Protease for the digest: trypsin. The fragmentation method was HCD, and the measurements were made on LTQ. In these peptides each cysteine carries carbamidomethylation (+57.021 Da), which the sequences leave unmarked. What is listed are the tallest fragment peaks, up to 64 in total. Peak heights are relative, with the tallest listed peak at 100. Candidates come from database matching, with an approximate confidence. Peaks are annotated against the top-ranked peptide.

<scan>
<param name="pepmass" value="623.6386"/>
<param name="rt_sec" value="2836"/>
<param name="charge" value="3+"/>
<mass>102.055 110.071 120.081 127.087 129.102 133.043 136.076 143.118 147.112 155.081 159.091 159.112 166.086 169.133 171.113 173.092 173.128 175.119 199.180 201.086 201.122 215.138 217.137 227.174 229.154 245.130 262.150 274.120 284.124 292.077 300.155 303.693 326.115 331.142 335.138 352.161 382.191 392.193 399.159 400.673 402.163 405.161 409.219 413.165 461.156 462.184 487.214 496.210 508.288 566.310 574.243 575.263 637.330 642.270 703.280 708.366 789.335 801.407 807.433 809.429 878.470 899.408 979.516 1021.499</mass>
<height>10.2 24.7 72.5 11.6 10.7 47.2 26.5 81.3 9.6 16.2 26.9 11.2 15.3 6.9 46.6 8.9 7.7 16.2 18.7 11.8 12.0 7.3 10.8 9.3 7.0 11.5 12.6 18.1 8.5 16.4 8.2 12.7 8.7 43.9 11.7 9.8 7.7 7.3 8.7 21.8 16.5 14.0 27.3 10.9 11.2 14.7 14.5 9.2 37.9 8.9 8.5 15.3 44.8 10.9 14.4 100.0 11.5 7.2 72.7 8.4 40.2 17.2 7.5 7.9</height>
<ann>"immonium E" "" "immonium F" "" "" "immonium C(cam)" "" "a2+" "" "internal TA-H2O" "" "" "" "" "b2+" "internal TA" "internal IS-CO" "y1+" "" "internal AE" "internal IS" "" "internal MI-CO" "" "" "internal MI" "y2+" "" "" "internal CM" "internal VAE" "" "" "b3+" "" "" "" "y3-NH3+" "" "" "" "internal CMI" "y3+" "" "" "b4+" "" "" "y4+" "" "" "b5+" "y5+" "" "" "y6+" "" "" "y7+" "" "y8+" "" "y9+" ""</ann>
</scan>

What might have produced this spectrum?
AVCMISNNTAVAEVFSR
Confidence: high, 99%

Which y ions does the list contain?
y1, y2, y3, y4, y5, y6, y7, y8 and y9.

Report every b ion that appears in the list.
b2, b3, b4 and b5.

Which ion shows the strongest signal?
Peak at m/z 708.366, assigned y6+: the last 6 residues (AEVFSR), charge 1+.